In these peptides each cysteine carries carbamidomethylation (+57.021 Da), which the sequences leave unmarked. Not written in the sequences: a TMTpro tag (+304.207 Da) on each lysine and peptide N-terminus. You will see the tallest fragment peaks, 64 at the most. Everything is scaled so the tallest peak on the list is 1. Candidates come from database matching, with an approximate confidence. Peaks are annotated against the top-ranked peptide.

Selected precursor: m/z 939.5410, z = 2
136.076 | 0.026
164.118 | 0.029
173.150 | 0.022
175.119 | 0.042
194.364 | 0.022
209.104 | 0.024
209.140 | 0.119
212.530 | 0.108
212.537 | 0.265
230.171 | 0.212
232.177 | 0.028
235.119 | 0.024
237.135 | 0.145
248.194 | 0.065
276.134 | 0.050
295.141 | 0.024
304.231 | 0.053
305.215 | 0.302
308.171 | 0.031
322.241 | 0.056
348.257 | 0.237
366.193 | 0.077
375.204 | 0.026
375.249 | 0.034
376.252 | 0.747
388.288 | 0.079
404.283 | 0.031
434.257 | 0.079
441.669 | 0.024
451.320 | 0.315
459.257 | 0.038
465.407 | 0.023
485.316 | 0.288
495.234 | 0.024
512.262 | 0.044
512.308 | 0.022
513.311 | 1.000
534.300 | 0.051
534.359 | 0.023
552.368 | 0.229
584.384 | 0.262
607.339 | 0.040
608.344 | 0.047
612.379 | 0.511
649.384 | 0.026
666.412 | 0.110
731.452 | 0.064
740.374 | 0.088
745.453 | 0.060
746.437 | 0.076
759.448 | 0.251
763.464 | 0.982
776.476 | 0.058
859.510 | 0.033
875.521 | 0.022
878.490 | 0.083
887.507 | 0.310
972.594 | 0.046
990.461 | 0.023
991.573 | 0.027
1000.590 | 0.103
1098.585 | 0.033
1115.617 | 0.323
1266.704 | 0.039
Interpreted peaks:
y(1)	451.320
y(2)	552.368
y(3)	666.412
y(4)	763.464
y(5)	878.490
y(6)	991.573
y(8)	1266.704
b(1)	376.252
b(2)	513.311
b(3)	612.379
b(4)	759.448
b(5)	887.507
b(6)	1000.590
b(7)	1115.617
y(2)-H2O	534.359
y(3)-NH3	649.384
y(4)-H2O	745.453
y(4)-NH3	746.437
b(7)-NH3	1098.585
a(1)	348.257
a(2)	485.316
a(3)	584.384
a(4)	731.452
a(5)	859.510
a(6)	972.594
internal HV-CO	209.140
internal HV	237.135
internal FQ	276.134
internal VFQ	375.204
internal HVFQ	512.262
cleaved tag	305.215
Possible peptides:
1. AHVFQIDPNTK (99%)
Mods: only the fixed ones
Formula: C73[13C]14H138N18[15N]4O23
Theoretical neutral mass: 1877.0656 Da
Precursor mass error: +1.0 ppm
Explained intensity: 79%
Measured neutral mass: 1877.067 Da
Order taken from the database: none

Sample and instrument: organism=Rattus norvegicus. The sample: material: whole brain. Digestion of the proteins employed trypsin. Fragment spectra were generated by HCD and measured on Orbitrap Fusion.